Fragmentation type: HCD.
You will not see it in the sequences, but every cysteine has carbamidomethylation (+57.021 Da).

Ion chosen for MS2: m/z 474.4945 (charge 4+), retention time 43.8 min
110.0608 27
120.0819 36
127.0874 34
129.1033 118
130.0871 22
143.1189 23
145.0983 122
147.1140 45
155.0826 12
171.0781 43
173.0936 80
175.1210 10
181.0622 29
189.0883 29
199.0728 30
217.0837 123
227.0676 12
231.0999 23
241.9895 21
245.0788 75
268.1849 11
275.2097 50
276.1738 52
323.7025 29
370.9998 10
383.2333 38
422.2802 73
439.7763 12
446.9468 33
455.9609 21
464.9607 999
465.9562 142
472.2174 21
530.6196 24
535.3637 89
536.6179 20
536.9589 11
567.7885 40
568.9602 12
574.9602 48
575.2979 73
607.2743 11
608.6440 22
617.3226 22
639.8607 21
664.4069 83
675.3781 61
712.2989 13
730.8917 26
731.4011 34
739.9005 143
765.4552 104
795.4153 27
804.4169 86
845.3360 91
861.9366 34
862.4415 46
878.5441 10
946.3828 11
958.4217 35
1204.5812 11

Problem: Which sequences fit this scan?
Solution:
1) ATDEEARDELTEIFKK [99%]

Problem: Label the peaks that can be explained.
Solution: imm F = 120.0819 | y1-H2O = 129.1033 | y1-NH3 = 130.0871 | a2 = 145.0983 | y1 = 147.1140 | b2-H2O = 155.0826 | b2 = 173.0936 | y4 2+ = 268.1849 | y2 = 275.2097 | y5-H2O 2+ = 323.7025 | y6 2+ = 383.2333 | y3 = 422.2802 | y7 2+ = 439.7763 | internal EARD = 472.2174 | y4 = 535.3637 | y13 3+ = 536.6179 | y14 3+ = 574.9602 | y14 3+ iso1 = 575.2979 | b11-H2O 2+ = 607.2743 | y15 3+ = 608.6440 | y10 2+ = 639.8607 | y5 = 664.4069 | y11 2+ = 675.3781 | y12-H2O 2+ = 730.8917 | y12 2+ = 739.9005 | y6 = 765.4552 | y13-H2O 2+ = 795.4153 | y13 2+ = 804.4169 | y14 2+ = 861.9366 | y14 2+ iso1 = 862.4415 | y7 = 878.5441

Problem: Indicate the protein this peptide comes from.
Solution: Ubiquitin-associated domain-containing protein 1 (UBAC1, Q9BSL1), residues 265 to 280.